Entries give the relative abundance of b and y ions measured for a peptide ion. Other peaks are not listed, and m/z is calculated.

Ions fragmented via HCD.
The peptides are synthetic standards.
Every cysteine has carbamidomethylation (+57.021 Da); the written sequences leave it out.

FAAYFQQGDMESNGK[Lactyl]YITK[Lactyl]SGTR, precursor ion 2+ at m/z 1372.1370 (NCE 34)
175.119, 58.2 = y1
219.113, 57.9 = b2
290.150, 100.0 = b3
420.220, 66.5 = y4
453.213, 43.3 = b4
721.384, 52.9 = y6
834.468, 84.7 = y7
1254.669, 88.6 = y10

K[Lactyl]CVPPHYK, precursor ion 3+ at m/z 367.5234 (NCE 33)
147.113, 36.7 = y1
272.648, 13.3 = y4 2+
310.176, 51.9 = y2
321.174, 53.5 = y5 2+
361.154, 5.2 = b2
447.235, 81.1 = y3
544.288, 97.3 = y4
641.341, 100.0 = y5

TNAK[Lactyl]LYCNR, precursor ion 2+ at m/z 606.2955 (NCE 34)
175.119, 57.8 = y1
216.098, 100.0 = b2
287.135, 54.4 = b3
289.162, 17.3 = y2
487.251, 23.1 = b4

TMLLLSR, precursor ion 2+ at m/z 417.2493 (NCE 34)
175.119, 26.6 = y1
233.095, 27.7 = b2
262.151, 10.0 = y2
346.180, 3.7 = b3
375.235, 28.2 = y3
488.319, 52.5 = y4
601.403, 100.0 = y5
732.444, 7.9 = y6

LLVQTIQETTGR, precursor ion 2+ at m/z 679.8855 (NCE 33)
175.119, 37.8 = y1
227.175, 85.1 = b2
232.140, 9.0 = y2
326.244, 6.7 = b3
434.236, 16.2 = y4
563.278, 19.1 = y5
691.337, 63.5 = y6
804.421, 44.7 = y7
905.469, 100.0 = y8
1033.527, 75.9 = y9
1132.596, 50.7 = y10
1245.680, 5.3 = y11

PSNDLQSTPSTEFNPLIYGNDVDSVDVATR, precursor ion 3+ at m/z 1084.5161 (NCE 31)
175.119, 8.9 = y1
185.092, 2.0 = b2
276.167, 4.0 = y2
347.204, 7.3 = y3
374.203, 0.9 = y7 2+
414.162, 6.9 = b4
446.272, 5.9 = y4
527.246, 10.8 = b5
561.299, 9.4 = y5
655.305, 18.1 = b6
705.828, 1.6 = y13 2+
742.337, 3.3 = b7
747.400, 9.0 = y7
762.370, 13.5 = y14 2+
818.912, 1.1 = y15 2+
843.384, 10.2 = b8
862.427, 9.9 = y8
867.439, 7.9 = y16 2+
961.495, 9.2 = y9
1076.522, 20.7 = y10
1190.565, 5.9 = y11
1247.586, 19.6 = y12
1255.606, 100.0 = y23 2+
1257.559, 0.3 = b12
1404.628, 1.0 = b13
1410.650, 13.3 = y13
1518.671, 7.9 = b14
1523.734, 9.9 = y14
1728.807, 0.4 = b16
1733.870, 1.0 = y16

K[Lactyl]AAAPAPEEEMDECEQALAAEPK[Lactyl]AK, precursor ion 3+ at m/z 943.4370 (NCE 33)
147.113, 4.2 = y1
218.150, 5.0 = y2
272.160, 17.7 = b2
343.198, 56.2 = b3
404.714, 1.5 = b8 2+
414.235, 26.9 = b4
418.266, 7.8 = y3
511.287, 5.2 = b5
515.319, 100.0 = y4
582.325, 33.1 = b6
644.361, 16.1 = y5
715.398, 29.8 = y6
786.436, 45.0 = y7
808.420, 3.9 = b8
899.520, 26.3 = y8
937.463, 5.0 = b9
970.557, 16.5 = y9
1066.505, 8.6 = b10
1098.615, 3.3 = y10
1197.546, 5.1 = b11
1227.658, 2.7 = y11
1312.573, 4.0 = b12
1441.615, 7.8 = b13

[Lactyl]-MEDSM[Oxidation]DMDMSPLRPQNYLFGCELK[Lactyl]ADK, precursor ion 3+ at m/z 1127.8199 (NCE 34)
147.113, 38.1 = y1
262.140, 76.5 = y2
333.177, 79.0 = y3
533.293, 100.0 = y4
646.377, 41.0 = y5
775.420, 20.8 = y6
992.472, 25.3 = y8

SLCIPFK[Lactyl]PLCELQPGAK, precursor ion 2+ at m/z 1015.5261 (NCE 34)
147.113, 12.7 = y1
201.123, 36.5 = b2
218.150, 15.8 = y2
275.171, 6.8 = y3
372.224, 100.0 = y4
500.283, 13.9 = y5
571.291, 5.6 = b5
613.367, 7.8 = y6
742.409, 6.5 = y7

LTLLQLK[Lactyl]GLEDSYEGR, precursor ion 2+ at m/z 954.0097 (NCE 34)
175.119, 31.3 = y1
215.139, 24.0 = b2
232.140, 22.5 = y2
328.223, 17.7 = b3
361.183, 7.6 = y3
441.307, 8.6 = b4
524.246, 7.7 = y4
569.366, 8.0 = b5
611.278, 36.7 = y5
613.288, 9.4 = y10 2+
726.305, 16.5 = y6
855.348, 22.1 = y7
968.432, 16.4 = y8
1025.453, 100.0 = y9
1225.570, 63.5 = y10
1338.654, 46.7 = y11
1466.712, 35.0 = y12
1579.796, 8.5 = y13

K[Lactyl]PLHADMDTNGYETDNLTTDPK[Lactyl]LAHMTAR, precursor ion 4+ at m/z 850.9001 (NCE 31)
175.119, 87.5 = y1
246.156, 14.1 = y2
298.176, 64.0 = b2
308.155, 12.2 = y5 2+
367.695, 10.7 = b6 2+
400.216, 8.6 = y7 2+
411.260, 26.6 = b3
438.227, 2.5 = y11 3+
478.244, 26.5 = y4
490.729, 9.3 = b8 2+
541.253, 25.1 = b9 2+
548.319, 6.6 = b4
548.800, 100.0 = y9 2+
549.244, 3.8 = b14 3+
598.274, 16.3 = b10 2+
606.314, 18.2 = y10 2+
615.303, 30.0 = y5
626.785, 33.3 = b11 2+
656.838, 14.8 = y11 2+
686.340, 83.5 = y6
707.361, 53.4 = y12 2+
708.317, 23.3 = b12 2+
734.383, 10.3 = b6
799.424, 24.4 = y7
801.353, 30.6 = b21 3+
820.925, 17.3 = y14 2+
823.362, 11.9 = b14 2+
878.438, 28.0 = y15 2+
880.875, 11.6 = b15 2+
928.962, 14.6 = y16 2+
980.451, 46.2 = b8
993.483, 36.3 = y17 2+
999.540, 13.4 = y8
1044.963, 1.3 = b18 2+
1067.492, 4.0 = y28 3+
1081.498, 24.4 = b9
1096.593, 51.6 = y9
1160.547, 4.5 = y20 2+
1195.541, 4.0 = b10
1211.620, 2.2 = y10
1252.563, 23.4 = b11
1268.585, 4.8 = y22 2+
1334.105, 5.2 = y23 2+
1391.618, 5.3 = y24 2+
1544.669, 2.1 = b13

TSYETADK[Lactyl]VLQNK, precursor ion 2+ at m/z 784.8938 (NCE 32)
147.113, 88.0 = y1
189.087, 51.8 = b2
261.156, 68.8 = y2
352.150, 15.9 = b3
389.214, 48.3 = y3
481.193, 27.6 = b4
502.298, 79.3 = y4
582.241, 4.1 = b5
601.367, 28.6 = y5
653.278, 4.6 = b6
801.483, 17.8 = y6
916.510, 22.9 = y7
968.421, 3.2 = b8
987.547, 45.0 = y8
1088.595, 100.0 = y9
1217.637, 28.0 = y10
1308.632, 2.3 = b11
1380.701, 4.7 = y11